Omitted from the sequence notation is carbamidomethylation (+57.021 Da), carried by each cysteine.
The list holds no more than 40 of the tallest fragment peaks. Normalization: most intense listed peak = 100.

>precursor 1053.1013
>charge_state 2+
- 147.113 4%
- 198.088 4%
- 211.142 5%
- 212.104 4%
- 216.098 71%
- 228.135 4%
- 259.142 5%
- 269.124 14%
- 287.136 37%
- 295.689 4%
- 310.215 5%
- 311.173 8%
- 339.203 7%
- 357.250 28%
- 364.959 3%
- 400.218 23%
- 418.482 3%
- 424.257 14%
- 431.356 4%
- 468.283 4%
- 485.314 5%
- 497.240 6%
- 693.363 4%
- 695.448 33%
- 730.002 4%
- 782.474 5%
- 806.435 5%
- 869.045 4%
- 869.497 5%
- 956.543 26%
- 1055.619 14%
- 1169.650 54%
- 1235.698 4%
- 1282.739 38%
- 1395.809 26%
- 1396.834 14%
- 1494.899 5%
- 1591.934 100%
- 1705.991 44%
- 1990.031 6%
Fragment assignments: 147.113 (y1+ +K), 357.250 (y3+ +PL), 485.314 (y4+ +Q), 695.448 (y6+ +PL), 782.474 (y7+ +S), 869.497 (y8+ +S), 956.543 (y9+ +S), 1055.619 (y10+ +V), 1169.650 (y11+ +N), 1282.739 (y12+ +L), 1395.809 (y13+ +L), 1494.899 (y14+ +V), 1591.934 (y15+ +P), 1705.991 (y16+ +N), 216.098 (b2+ +NT), 287.136 (b3+ +A), 400.218 (b4+ +I), 468.283 (y4-NH3+), 198.088 (b2-H2O+), 269.124 (b3-H2O+), 497.240 (b5-NH3+), 693.363 (b7-NH3+), 806.435 (b8-NH3+), 259.142 (a3+), 212.104 (int NP), 228.135 (int IN), 310.215 (int PVL), 311.173 (int NPV), 339.203 (int PLQ), 424.257 (int INPV)
Likeliest peptide: NTAINPVLLNVSSSPLQPLK
Probability correct: 99%
Mods: none
Molecular formula: C94H161N25O29
Mass error: -0.5 ppm
Bonds covered: 16 of 19
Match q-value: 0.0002
Precursor neutral mass: 2104.188 Da
Residues the ladder does not order: N1-T2, P15-L16, P18-L19

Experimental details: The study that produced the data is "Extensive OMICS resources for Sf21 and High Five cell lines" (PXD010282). The study covers Spodoptera frugiperda and Trichoplusia ni. Recorded for this sample: strain: High Five; material: cells; extract: tryptic peptides, high pH reversed-phase prefractionated; method: MaxQuant Andromeda peak list, HCD FTMS. The protease here was trypsin. These are deconvoluted peaks, so an ion of higher charge, the precursor included, can appear at its 1+ m/z.